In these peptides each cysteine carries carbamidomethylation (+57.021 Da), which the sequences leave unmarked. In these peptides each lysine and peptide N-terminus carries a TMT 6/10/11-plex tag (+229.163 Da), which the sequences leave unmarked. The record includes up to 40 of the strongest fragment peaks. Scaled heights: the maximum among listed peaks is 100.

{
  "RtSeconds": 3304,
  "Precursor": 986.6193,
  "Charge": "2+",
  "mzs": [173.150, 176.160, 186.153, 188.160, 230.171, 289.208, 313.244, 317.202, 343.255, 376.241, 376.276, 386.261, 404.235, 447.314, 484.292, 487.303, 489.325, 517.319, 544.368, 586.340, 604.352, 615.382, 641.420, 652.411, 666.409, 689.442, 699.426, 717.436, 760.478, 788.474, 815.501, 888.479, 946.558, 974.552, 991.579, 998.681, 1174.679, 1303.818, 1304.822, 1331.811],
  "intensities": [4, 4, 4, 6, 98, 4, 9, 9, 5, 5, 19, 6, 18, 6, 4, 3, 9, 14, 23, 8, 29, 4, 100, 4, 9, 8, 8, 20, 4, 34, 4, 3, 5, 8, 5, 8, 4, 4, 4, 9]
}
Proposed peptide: SSISLAWKPPAK, probability 99%
Modifications: only the fixed ones
Theoretical neutral mass: 1971.2126 Da
Error: +5.8 ppm
Bonds covered: 11 of 11
Taxon: Mus musculus
Precursor neutral mass: 1971.224 Da
Order not fixed by the main ion series: none
Peaks accounted for: y1+ (376.276), y2+ (447.314), y3+ (544.368), y4+ (641.420), y5+ (998.681), b1+ (317.202), b2+ (404.235), b3+ (517.319), b4+ (604.352), b5+ (717.436), b6+ (788.474), b7+ (974.552), b8+ (1331.811), b8++ (666.409), b4-H2O+ (586.340), b5-H2O+ (699.426), a1+ (289.208), a2+ (376.241), a3+ (489.325), a5+ (689.442), a6+ (760.478), a7+ (946.558), a8+ (1303.818), int. AWK (615.382), cleaved tag (230.171), a8+ M+1 (1304.822)

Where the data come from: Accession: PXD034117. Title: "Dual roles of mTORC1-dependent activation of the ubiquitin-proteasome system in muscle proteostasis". The sample was prepared from Mus musculus. The sample: material: skeletal muscle. The protein sample was treated with trypsin for digestion. Measured on Q Exactive HF.